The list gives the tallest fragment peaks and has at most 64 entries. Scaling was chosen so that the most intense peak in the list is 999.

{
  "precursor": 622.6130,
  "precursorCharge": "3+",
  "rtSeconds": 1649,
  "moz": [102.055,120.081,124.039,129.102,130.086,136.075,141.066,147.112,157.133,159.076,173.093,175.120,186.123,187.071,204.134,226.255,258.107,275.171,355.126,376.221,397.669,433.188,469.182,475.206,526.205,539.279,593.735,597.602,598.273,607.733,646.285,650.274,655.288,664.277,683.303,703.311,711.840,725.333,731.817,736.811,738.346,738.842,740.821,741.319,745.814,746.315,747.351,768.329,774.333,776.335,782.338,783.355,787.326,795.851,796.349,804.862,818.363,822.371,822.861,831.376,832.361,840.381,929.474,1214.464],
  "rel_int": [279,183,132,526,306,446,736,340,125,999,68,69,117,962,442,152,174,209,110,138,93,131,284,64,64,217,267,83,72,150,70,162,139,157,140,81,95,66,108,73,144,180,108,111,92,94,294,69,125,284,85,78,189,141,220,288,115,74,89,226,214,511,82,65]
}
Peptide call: GEADALNLDGGYIYTAGK with a calcium ion in place of two protons (+37.947 Da) (unlocalised) (confidence 0.90)
Explained peaks: 102.055 [imm. E]; 129.102 [y(1)-H2O]; 130.086 [y(1)-NH3]; 136.075 [imm. Y]; 147.112 [y(1)]; 159.076 [a(2)]; 173.093 [int TA]; 186.123 [y(2)-H2O]; 187.071 [b(2)]; 204.134 [y(2)]; 258.107 [b(3)]; 275.171 [y(3)]; 355.126 [b(4)-H2O]; 376.221 [y(4)]; 539.279 [y(5)]; 598.273 [y(11) 2+]; 646.285 [y(12)-H2O 2+]; 655.288 [y(12) 2+]; 703.311 [y(13)-NH3 2+]; 711.840 [y(13) 2+]; 738.346 [y(14)-H2O 2+]; 738.842 [y(14)-NH3 2+]; 747.351 [y(14) 2+]; 795.851 [y(15)-H2O 2+]; 796.349 [y(15)-NH3 2+]; 804.862 [y(15) 2+]; 831.376 [y(16)-H2O 2+]; 840.381 [y(16) 2+]; 929.474 [y(9)]; 1214.464 [b(12)]

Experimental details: Protease for the digest: trypsin. Instrument of acquisition: Orbitrap Exploris 480.